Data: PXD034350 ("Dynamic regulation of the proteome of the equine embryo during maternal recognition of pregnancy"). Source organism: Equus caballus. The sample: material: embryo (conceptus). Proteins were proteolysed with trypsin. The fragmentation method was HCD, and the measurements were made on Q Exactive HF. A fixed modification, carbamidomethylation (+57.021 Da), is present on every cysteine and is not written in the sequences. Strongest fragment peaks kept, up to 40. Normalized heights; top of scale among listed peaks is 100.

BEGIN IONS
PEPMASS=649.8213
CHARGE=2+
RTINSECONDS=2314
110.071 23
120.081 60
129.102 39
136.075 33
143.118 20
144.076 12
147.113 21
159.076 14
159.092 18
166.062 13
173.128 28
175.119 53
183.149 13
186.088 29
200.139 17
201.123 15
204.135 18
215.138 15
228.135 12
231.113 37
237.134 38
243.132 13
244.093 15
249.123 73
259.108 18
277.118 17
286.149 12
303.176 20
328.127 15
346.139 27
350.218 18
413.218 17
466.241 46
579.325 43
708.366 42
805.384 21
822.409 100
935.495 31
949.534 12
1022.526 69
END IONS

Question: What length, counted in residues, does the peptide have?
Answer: Peptide length = 10 residues.

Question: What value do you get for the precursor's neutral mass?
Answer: 1297.628 Da [(m/z − 1.00728) × 2].

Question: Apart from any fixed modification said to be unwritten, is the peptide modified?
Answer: No reportable modification.

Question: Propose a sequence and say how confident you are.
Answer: EFSLNELYQR, 0.99

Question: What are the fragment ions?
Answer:
120.081 → imm F
136.075 → imm Y
173.128 → int(SL-CO)
175.119 → y1
200.139 → int(LN-CO)
201.123 → int(SL)
215.138 → int(EL-CO)
228.135 → int(LN)
243.132 → int(EL)
244.093 → int(NE)
249.123 → a2
259.108 → b2-H2O
277.118 → b2
286.149 → y2-NH3
303.176 → y2
346.139 → b3-H2O
466.241 → y3
579.325 → y4
708.366 → y5
805.384 → y6-NH3
822.409 → y6
935.495 → y7
1022.526 → y8

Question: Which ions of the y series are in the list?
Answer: y1, y2, y3, y4, y5, y6, y7 and y8.

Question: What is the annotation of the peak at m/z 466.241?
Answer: The signal at m/z 466.241 corresponds to y3, namely the last 3 residues (YQR), charge 1+.